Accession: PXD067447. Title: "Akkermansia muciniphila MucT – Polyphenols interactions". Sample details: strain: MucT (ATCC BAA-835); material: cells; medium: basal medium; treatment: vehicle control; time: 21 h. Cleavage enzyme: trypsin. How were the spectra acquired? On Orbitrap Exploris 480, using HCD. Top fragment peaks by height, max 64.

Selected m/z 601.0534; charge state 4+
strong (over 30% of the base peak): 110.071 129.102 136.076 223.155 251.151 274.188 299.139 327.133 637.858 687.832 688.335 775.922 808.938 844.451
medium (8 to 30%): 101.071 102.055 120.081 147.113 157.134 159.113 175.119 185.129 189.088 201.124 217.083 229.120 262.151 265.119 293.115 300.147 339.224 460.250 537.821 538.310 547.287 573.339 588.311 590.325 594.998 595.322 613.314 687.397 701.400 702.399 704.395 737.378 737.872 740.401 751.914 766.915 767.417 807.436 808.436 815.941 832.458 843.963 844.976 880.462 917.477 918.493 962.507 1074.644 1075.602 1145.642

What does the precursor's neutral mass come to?
2400.184 Da, i.e. (m/z − 1.00728) × 4.

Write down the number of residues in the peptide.
Its length is 21 residues.

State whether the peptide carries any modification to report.
Negative.

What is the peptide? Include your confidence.
YYESVEQEVEAPKGDFKAIAK
Conf.: very high
Competing matches: none

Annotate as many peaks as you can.
136.08 [Y immonium], 299.14 [a2], 129.10 [y1-H2O], 327.13 [b2], 637.86 [y12^2], 880.46 [y16^2], 102.06 [E immonium], 687.40 [y13^2], 751.91 [y14^2], 537.82 [y10^2], 832.46 [y8-NH3], 573.34 [y11^2], 815.94 [y15^2], 807.44 [y15-NH3^2], 1074.64 [y10], 120.08 [F immonium], 339.22 [y6^2], 147.11 [y1], 101.07 [Q immonium], 201.12 [y2-NH3]

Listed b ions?
b2.

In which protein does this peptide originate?
Uncharacterized protein (Amuc_1704, B2UMG6), residues 196 to 216.

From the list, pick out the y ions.
y1, y6, y10, y11, y12, y13, y14, y15 and y16.

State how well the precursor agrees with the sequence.
m/z (calc) = 601.0535; error = -0.2 ppm.